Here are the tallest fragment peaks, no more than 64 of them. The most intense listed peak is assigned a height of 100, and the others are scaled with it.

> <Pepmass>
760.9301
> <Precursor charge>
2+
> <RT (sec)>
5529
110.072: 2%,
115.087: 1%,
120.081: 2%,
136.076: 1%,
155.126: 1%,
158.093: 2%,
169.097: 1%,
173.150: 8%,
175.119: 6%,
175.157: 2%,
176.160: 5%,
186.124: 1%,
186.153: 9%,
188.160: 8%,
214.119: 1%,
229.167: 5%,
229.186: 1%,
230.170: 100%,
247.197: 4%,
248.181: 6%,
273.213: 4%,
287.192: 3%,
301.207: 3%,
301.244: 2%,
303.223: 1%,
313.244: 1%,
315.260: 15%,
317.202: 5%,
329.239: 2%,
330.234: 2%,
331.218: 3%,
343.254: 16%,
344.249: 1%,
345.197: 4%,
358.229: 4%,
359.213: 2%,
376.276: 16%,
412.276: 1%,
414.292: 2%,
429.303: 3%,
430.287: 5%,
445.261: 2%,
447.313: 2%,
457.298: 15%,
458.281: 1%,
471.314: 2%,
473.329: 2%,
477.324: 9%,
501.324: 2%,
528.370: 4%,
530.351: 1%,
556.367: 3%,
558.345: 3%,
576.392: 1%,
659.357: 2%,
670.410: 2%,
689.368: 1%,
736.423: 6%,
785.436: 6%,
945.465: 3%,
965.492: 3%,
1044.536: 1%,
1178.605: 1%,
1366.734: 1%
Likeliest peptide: [+229.1629]-INVNDC[+57.0215]VTK[+229.1629] [very strong, 99%]
Modified residues: a TMT 6/10/11-plex tag on the N-terminus, carbamidomethylation on C6 and a TMT 6/10/11-plex tag on K9
Chemical formula: C59[13C]8H115N15[15N]2O20S
Precursor mass error: +1.5 ppm
Explained intensity: 61%
Cleavages seen: 8 of 8
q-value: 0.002
Neutral mass: 1519.846 Da
Cleavage: one end was not made by the enzyme
Residues whose order the peaks leave open: none
Peak annotations: 376.276 -> y1+, 477.324 -> y2+, 576.392 -> y3+, 736.423 -> y4+, 965.492 -> y6+, 1178.605 -> y8+, 343.254 -> b1+, 457.298 -> b2+, 556.367 -> b3+, 670.410 -> b4+, 785.436 -> b5+, 945.465 -> b6+, 1044.536 -> b7+, 315.260 -> a1+, 429.303 -> a2+, 528.370 -> a3+, 230.170 -> whole tag

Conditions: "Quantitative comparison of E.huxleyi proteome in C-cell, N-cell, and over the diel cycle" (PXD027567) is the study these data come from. Derived from Emiliania huxleyi. Digestion protease: trypsin. Instrument: Q Exactive HF, HCD.